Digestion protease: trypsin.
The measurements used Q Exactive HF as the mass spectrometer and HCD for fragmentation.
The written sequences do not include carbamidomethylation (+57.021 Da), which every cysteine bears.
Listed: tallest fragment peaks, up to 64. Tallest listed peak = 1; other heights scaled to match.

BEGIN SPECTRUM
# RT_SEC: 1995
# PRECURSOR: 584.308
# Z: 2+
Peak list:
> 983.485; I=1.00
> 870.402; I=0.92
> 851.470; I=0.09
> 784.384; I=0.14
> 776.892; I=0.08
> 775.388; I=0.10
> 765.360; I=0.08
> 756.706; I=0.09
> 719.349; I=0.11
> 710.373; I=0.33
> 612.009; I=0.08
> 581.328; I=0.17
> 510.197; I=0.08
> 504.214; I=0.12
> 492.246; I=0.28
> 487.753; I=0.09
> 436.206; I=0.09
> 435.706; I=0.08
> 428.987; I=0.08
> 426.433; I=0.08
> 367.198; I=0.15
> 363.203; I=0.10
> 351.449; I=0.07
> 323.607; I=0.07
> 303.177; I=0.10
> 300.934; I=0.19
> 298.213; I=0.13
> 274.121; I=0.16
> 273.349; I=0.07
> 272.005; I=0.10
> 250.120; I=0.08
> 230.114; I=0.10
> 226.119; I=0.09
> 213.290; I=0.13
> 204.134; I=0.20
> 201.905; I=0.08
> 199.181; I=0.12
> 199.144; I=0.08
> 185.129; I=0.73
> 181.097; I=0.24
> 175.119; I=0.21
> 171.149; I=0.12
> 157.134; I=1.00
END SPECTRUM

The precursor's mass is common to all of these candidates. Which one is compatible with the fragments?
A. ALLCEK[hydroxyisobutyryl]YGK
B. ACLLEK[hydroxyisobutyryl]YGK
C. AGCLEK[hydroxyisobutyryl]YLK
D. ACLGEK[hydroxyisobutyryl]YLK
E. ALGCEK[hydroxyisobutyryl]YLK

Chosen: A (ALLCEK[hydroxyisobutyryl]YGK).

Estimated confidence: fairly confident, 90%
Ions assigned: 983.485 [y7] | 157.134 [a2] | 870.402 [y6] | 185.129 [b2] | 710.373 [y5] | 492.246 [y7 2+] | 204.134 [y2] | 581.328 [y4] | 274.121 [internal LC] | 367.198 [y3] | 784.384 [b6-NH3] | 298.213 [b3] | 504.214 [internal CEK[hydroxyisobutyryl]] | 435.706 [y6 2+]